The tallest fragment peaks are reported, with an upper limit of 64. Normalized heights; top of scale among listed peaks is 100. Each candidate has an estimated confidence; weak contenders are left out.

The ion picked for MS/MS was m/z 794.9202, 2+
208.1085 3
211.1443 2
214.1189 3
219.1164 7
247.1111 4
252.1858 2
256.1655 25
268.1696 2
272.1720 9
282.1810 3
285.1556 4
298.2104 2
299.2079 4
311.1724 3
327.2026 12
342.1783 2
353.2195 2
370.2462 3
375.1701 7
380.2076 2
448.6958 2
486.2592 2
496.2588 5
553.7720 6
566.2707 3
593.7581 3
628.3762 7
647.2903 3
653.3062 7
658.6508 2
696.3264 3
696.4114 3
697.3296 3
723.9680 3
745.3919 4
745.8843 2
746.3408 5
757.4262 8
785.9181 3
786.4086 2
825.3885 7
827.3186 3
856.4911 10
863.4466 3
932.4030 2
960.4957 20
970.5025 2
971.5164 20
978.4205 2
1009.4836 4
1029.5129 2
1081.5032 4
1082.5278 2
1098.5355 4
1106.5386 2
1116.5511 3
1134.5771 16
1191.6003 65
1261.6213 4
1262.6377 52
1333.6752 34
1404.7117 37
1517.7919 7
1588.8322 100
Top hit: ALAAAGYDVEK[+4.0251]NNSR[+6.0201]
Match probability: 0.99
Formula: C60[13C]6H103[2H]4N21O24
Calculated mass: 1587.8250 Da
Error: +0.5 ppm
Bond coverage: 12 of 14
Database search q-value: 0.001
Fragment matches:
| m/z | ion |
|---|---|
| 1588.8322 | p |
| 1191.6003 | y(10) |
| 1262.6377 | y(11) |
| 1404.7117 | y(13) |
| 1333.6752 | y(12) |
| 256.1655 | b(3) |
| 971.5164 | y(8) |
| 1134.5771 | y(9) |
| 327.2026 | b(4) |
| 856.4911 | y(7) |
| 757.4262 | y(6) |
| 1517.7919 | y(14) |
| 628.3762 | y(5) |
| 496.2588 | y(4) |
| 299.2079 | a(4) |
| 785.9181 | p-H2O++ |
| 214.1189 | int AAA |
| 786.4086 | p-NH3++ |
| 268.1696 | y(2) |
| 486.2592 | y(8)++ |

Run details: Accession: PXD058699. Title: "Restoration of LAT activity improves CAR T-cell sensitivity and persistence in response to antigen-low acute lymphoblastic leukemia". Sample species: Homo sapiens. Proteolysis was carried out with trypsin. The data come from Q Exactive HF-X. The peak lists were processed by MaxQuant, which moves fragments of known charge to their 1+ m/z.